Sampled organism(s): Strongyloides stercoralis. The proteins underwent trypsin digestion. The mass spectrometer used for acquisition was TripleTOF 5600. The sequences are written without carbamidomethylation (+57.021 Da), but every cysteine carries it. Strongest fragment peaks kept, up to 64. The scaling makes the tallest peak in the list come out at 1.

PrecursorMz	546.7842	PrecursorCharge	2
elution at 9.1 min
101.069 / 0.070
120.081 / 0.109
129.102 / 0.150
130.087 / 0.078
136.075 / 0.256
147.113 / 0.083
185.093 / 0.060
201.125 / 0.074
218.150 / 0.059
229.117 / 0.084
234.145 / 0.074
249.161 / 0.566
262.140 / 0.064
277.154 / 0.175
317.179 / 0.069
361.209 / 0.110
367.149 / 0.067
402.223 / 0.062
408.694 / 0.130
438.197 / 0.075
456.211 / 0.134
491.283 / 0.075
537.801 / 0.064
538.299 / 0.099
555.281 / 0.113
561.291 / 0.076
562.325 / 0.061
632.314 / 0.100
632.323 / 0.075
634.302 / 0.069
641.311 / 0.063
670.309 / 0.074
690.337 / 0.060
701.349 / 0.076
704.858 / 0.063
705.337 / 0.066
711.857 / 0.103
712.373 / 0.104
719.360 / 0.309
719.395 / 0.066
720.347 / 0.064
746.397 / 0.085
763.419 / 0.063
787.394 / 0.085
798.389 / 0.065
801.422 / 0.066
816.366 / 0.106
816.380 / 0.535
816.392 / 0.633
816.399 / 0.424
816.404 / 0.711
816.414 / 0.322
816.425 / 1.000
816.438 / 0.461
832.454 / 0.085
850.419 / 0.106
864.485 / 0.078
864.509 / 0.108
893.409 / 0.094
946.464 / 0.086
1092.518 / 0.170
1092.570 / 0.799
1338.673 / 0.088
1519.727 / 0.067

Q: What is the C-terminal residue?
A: Lysine, i.e. K.

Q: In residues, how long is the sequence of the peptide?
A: Its length is 10 residues.

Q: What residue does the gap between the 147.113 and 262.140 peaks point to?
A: Gap of 115.027 observed, consistent with residue mass 115.027 for aspartate (D).

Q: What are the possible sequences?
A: YIPSAAEVDK
How sure: almost certain, 99%

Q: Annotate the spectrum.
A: 129.10 = y1-H2O+, 130.09 = y1-NH3+, 136.08 = imm(Y), 147.11 = y1+, 249.16 = a2+, 262.14 = y2+, 277.15 = b2+, 361.21 = y3+, 456.21 = PSAAE internal, 555.28 = PSAAEV internal, 561.29 = y5+, 632.32 = y6+, 701.35 = y7-H2O+, 719.36 = y7+, 798.39 = y8-H2O+, 816.41 = y8+, 946.46 = b9+